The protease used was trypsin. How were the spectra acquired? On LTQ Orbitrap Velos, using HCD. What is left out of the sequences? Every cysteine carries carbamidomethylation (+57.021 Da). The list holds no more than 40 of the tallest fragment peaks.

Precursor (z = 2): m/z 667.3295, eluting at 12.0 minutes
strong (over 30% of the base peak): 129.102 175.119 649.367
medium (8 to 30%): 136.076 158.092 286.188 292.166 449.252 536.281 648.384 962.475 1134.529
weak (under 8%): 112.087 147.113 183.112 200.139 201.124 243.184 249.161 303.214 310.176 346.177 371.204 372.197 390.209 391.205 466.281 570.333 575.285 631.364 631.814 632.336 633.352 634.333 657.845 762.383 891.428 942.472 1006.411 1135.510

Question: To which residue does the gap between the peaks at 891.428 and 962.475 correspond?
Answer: For a gap of 71.047, the match is alanine (A), with residue mass 71.037.

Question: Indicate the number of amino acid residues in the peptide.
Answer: It contains 12 residues.

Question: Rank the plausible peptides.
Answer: AKGDAEEMAQRK
Probability correct: 0.99

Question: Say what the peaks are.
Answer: 129.102 y1-H2O, 286.188 y2-NH3, 1134.529 y10, 962.475 y8, 762.383 y6, 633.352 y5, 303.214 y2, 147.113 y1, 200.139 b2, 891.428 y7, 112.087 R-NH3 immonium, 631.814 y11^2, 183.112 b2-NH3

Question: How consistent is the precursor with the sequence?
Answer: The error is -0.9 ppm, given a calculated m/z of 667.3301.

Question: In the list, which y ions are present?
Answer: y1, y2, y5, y6, y7, y8, y10 and y11.

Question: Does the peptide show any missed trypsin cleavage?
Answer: The missed-cleavage count is 2, with no cut after K2 and R11.

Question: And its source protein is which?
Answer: Band 4.1-like protein 2 (Epb41l2, O70318), residues 124 to 135.